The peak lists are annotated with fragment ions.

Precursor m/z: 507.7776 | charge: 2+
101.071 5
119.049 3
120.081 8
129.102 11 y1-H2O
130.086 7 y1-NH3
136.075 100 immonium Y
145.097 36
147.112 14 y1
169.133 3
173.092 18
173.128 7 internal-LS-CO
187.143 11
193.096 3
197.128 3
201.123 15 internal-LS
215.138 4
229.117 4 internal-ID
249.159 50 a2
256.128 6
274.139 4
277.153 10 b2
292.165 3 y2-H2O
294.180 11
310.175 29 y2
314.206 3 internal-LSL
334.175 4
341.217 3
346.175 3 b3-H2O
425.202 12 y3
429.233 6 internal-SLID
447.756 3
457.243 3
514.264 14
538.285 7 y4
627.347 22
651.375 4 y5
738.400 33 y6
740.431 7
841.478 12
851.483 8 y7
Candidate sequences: {"YLSLIDYK": "very high, 99%"}
Explained intensity: 64%
Bonds covered: 7 of 7
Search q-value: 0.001
Stretches of unproven order: none

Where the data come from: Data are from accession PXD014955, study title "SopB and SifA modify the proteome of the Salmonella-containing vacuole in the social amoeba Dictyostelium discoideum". Species listed for the study: Dictyostelium discoideum and Salmonella enterica subsp. enterica serovar Typhimurium str. 14028S. The sample: fraction: gel slice 4. Peptides were generated by digestion with trypsin. Instrument: Q Exactive (fragmentation by HCD).